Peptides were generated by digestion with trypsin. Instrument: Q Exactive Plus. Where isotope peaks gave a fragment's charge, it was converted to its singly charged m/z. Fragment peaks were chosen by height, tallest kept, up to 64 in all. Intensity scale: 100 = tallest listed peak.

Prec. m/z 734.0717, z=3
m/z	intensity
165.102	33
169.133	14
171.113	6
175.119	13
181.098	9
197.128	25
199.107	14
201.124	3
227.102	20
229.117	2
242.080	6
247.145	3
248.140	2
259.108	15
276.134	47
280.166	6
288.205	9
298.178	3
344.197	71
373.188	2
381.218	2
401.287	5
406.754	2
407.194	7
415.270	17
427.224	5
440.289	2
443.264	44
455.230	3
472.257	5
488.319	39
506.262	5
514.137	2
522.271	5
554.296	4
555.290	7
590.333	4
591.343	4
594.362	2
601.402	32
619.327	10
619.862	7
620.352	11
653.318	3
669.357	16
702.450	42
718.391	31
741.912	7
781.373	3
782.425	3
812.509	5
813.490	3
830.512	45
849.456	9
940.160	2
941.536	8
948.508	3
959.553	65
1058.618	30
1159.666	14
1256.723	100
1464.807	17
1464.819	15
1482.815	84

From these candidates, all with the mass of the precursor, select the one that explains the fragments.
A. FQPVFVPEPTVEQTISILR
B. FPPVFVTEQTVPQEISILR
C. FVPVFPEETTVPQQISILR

Candidate A.

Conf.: firm, 99%
Ion assignments: 1256.72 = y11+, 1482.82 = y13+, 344.20 = int PVF, 959.55 = y8+, 276.13 = b2+, 830.51 = y7+, 443.26 = int PVFV, 702.45 = y6+, 488.32 = y4+, 601.40 = y5+, 718.39 = b6+, 1058.62 = y9+, 197.13 = int PV, 227.10 = int PE, 1464.81 = y13-H2O+, 669.36 = int PVFVPE, 259.11 = b2-NH3+, 1159.67 = y10+, 169.13 = int PV-CO, 199.11 = int PT, 175.12 = y1+, 620.35 = y11-NH3++, 619.33 = b5+, 181.10 = int PT-H2O, 288.21 = y2+, 941.54 = y8-H2O+, 741.91 = y13++, 619.86 = y11-H2O++, 171.11 = int PT-CO, 280.17 = int PTV-H2O, 472.26 = b4+, 401.29 = y3+, 247.15 = int VF, 201.12 = int TV, 455.23 = b4-NH3+, 298.18 = int PTV, 653.32 = int PEPTVE, 813.49 = y7-NH3+, 373.19 = b3+, 248.14 = a2+, 229.12 = int VE, 406.75 = y7-H2O++